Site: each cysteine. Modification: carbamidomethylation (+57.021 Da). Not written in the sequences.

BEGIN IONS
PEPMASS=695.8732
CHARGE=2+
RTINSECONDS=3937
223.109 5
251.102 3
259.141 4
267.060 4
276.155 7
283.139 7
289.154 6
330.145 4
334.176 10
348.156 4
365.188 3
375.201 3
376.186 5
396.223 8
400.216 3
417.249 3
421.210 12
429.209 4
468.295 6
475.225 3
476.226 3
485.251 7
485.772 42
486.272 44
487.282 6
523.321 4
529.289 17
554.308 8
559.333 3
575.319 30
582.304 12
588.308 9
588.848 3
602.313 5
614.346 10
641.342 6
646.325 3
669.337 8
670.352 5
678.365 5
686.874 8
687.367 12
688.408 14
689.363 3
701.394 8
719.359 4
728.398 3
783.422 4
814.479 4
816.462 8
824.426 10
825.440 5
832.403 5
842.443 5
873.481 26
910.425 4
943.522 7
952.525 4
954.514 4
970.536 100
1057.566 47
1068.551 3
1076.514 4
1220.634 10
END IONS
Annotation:
- 223.109: internal YS-CO
- 251.102: internal YS
- 276.155: y_2
- 283.139: internal PGQ
- 334.176: b_3
- 396.223: internal PGQL
- 400.216: y_6-NH3^2
- 421.210: b_4
- 485.251: internal GQLW
- 485.772: y_8^2
- 486.272: y_8^2 13C
- 529.289: y_9^2
- 575.319: y_4
- 582.304: internal PGQLW
- 602.313: y_10-NH3^2
- 686.874: parent-H2O^2
- 687.367: parent-NH3^2
- 688.408: y_5
- 816.462: y_6
- 873.481: y_7
- 952.525: y_8-H2O
- 970.536: y_8
- 1057.566: y_9
- 1220.634: y_10
Suggested sequence: GLYSPGQLWLEK [99%]
PTMs: none
Chemical formula: C66H99N15O18
Precursor error: +1.9 ppm
Intensity explained: 69%
Residues the ladder does not order: G1-L2, W9-L10, E11-K12
Looks chimeric with: YPSVELLINGER (2+, m/z 695.37): b_3 348.156, y_4 475.225, y_5 588.308, y_6 701.394, y_7 814.479, y_8 943.522

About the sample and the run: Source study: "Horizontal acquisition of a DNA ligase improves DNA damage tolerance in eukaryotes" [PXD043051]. The sample material stems from Adineta vaga. The proteins had been digested by trypsin. Acquisition instrument: timsTOF Pro.